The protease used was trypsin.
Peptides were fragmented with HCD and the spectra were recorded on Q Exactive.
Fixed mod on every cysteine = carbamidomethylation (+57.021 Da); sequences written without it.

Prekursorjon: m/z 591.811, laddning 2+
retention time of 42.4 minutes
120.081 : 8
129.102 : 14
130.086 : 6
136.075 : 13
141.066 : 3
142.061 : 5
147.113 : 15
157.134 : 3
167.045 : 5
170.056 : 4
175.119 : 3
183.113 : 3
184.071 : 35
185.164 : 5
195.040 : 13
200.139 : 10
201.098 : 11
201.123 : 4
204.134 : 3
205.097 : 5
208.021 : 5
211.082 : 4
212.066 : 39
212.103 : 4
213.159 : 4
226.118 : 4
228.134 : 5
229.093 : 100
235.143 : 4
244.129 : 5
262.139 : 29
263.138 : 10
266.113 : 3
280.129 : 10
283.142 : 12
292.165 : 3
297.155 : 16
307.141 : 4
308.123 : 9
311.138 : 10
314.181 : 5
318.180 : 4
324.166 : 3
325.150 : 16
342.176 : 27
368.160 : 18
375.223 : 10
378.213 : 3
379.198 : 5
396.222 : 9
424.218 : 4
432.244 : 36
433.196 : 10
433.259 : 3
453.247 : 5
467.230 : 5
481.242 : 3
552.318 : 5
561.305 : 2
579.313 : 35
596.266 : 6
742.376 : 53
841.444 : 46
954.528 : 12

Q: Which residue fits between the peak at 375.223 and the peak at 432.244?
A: Gap: 57.021 | Match: glycine (G) | Residue mass: 57.021

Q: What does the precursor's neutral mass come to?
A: 1181.607 Da; that is (m/z − 1.00728) times 2.

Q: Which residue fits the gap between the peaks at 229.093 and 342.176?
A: A gap of 113.083 fits leucine or isoleucine (L/I), residue mass 113.084.

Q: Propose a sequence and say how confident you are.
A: NNIVYFGLDK
How sure: 0.99

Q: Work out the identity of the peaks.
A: 147.113 -> y(1) +K | 262.139 -> y(2) +D | 375.223 -> y(3) +L | 432.244 -> y(4) +G | 579.313 -> y(5) +F | 742.376 -> y(6) +Y | 841.444 -> y(7) +V | 954.528 -> y(8) +I | 229.093 -> b(2) +NN | 342.176 -> b(3) +I | 129.102 -> y(1)-H2O | 130.086 -> y(1)-NH3 | 244.129 -> y(2)-H2O | 561.305 -> y(5)-H2O | 211.082 -> b(2)-H2O | 212.066 -> b(2)-NH3 | 324.166 -> b(3)-H2O | 325.150 -> b(3)-NH3 | 424.218 -> b(4)-NH3 | 201.098 -> a(2) | 314.181 -> a(3) | 185.164 -> int IV-CO | 200.139 -> int NI-CO | 205.097 -> int FG | 213.159 -> int IV | 228.134 -> int NI | 235.143 -> int VY-CO | 263.138 -> int VY | 283.142 -> int YF-CO | 311.138 -> int YF | 318.180 -> int FGL | 368.160 -> int YFG | 467.230 -> int VYFG | 481.242 -> int YFGL | 120.081 -> immonium F | 136.075 -> immonium Y